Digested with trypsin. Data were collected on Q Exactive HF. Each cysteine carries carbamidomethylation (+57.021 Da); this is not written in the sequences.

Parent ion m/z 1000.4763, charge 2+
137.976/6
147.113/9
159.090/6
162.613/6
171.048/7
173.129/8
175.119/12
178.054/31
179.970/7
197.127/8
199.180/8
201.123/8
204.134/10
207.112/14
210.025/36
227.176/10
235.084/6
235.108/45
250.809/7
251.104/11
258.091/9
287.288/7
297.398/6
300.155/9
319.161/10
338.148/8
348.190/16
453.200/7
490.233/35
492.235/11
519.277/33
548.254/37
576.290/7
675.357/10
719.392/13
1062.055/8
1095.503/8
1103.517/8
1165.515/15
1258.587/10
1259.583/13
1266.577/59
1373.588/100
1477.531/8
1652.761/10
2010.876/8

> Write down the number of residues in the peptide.
It has 19 residues.

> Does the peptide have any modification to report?
None.

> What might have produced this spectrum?
YALADTVTSDEDSITVDGK, 0.99

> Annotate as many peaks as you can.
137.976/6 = ?
147.113/9 = y1
159.090/6 = ?
162.613/6 = ?
171.048/7 = ?
173.129/8 = ?
175.119/12 = ?
178.054/31 = ?
179.970/7 = ?
197.127/8 = ?
199.180/8 = ?
201.123/8 = ?
204.134/10 = y2
207.112/14 = a2
210.025/36 = ?
227.176/10 = ?
235.084/6 = ?
235.108/45 = b2
250.809/7 = ?
251.104/11 = ?
258.091/9 = ?
287.288/7 = ?
297.398/6 = ?
300.155/9 = LAD internal
319.161/10 = y3
338.148/8 = ?
348.190/16 = b3
453.200/7 = ?
490.233/35 = ?
492.235/11 = ?
519.277/33 = y5
548.254/37 = ?
576.290/7 = ?
675.357/10 = ?
719.392/13 = y7
1062.055/8 = ?
1095.503/8 = ?
1103.517/8 = ?
1165.515/15 = y11
1258.587/10 = ?
1259.583/13 = ?
1266.577/59 = y12
1373.588/100 = ?
1477.531/8 = ?
1652.761/10 = y16
2010.876/8 = ?

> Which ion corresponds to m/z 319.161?
m/z 319.161: y3, the last 3 residues (DGK), charge 1+.